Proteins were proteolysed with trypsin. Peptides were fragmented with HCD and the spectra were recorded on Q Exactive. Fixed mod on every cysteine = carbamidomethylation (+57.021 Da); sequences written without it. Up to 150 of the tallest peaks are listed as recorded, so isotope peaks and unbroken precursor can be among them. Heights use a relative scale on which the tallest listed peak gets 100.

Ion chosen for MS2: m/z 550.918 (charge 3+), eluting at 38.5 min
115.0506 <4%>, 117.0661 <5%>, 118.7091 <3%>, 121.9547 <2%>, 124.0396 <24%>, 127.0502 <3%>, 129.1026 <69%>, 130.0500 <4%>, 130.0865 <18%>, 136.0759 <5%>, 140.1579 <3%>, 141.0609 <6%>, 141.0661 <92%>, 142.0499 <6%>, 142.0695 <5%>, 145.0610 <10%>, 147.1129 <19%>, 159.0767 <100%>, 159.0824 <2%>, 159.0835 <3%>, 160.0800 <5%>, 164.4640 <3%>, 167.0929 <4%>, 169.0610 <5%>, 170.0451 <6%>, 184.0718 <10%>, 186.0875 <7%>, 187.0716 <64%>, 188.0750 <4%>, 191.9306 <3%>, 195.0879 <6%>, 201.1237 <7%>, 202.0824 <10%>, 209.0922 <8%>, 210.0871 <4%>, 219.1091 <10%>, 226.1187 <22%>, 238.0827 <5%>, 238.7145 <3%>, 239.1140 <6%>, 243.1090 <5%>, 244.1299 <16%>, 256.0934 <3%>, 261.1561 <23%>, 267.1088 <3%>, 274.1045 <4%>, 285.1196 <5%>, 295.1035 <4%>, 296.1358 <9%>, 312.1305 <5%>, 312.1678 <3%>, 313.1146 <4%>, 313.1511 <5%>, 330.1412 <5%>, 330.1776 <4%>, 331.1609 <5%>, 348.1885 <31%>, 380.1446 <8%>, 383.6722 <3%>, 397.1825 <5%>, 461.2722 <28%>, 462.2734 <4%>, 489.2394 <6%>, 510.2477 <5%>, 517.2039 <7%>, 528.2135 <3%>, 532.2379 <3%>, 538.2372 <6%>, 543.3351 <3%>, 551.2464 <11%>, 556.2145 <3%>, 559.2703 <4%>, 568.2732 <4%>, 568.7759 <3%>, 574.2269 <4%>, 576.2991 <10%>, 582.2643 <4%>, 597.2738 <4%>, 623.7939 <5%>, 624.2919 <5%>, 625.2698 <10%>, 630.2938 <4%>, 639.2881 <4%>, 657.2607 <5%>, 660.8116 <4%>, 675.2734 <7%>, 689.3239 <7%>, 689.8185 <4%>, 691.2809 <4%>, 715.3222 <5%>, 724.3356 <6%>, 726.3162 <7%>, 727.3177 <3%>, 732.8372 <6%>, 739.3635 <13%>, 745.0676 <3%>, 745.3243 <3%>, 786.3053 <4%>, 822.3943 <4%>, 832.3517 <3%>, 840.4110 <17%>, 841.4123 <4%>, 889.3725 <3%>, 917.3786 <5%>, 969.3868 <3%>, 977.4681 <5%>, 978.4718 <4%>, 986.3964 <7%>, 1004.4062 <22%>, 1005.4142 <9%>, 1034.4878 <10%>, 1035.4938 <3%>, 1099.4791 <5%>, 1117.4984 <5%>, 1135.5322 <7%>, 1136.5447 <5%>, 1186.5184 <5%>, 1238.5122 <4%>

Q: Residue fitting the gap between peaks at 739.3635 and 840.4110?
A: The match is threonine (T): gap 101.0475, residue mass 101.0477.

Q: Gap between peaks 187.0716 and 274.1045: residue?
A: The step is 87.0329; serine (S) has residue mass 87.0320 and matches it.

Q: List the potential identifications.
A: GESGGQTGHTYDISNK
How sure: 99%
Could also be: none

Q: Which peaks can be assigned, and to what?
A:
147.1129  y1
261.1561  y2
348.1885  y3
461.2722  y4
576.2991  y5
739.3635  y6
840.4110  y7
977.4681  y8
489.2394  y8^2
1034.4878  y9
1135.5322  y10
568.2732  y10^2
660.8116  y12^2
689.3239  y13^2
732.8372  y14^2
187.0716  b2
274.1045  b3
129.1026  y1-H2O
130.0865  y1-NH3
244.1299  y2-NH3
330.1776  y3-H2O
331.1609  y3-NH3
559.2703  y5-NH3
822.3943  y7-H2O
623.7939  y11-NH3^2
169.0610  b2-H2O
256.0934  b3-H2O
313.1146  b4-H2O
159.0767  a2
115.0506  int(GG)
117.0661  int(SG-CO)
127.0502  int(SG-H2O)
145.0610  int(SG)
167.0929  int(GH-CO)
184.0718  int(SN-H2O)
186.0875  int(GQ)
195.0879  int(GH)
201.1237  int(IS)
202.0824  int(SN)
239.1140  int(HT)
243.1090  int(GGQ)
296.1358  int(TGH)
330.1412  int(SGGQ)
380.1446  int(TYD)
397.1825  int(TGHT)
517.2039  int(HTYD)
136.0759  imm(Y)
160.0800  a2 13C
188.0750  b2 13C
462.2734  y4 13C
568.7759  y10^2 13C
624.2919  y11-NH3^2 13C
841.4123  y7 13C
978.4718  y8 13C
1035.4938  y9 13C
1136.5447  y10 13C

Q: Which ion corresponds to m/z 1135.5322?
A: Ion: y10. m/z: 1135.5322. Corresponds to the last 10 residues (TGHTYDISNK), charge 1+.

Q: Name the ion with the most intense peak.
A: The peak at m/z 159.0767 comes from a2, that is, the first 2 residues (GE), charge 1+, minus CO.

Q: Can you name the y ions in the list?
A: y1, y2, y3, y4, y5, y6, y7, y8, y9, y10, y12, y13 and y14.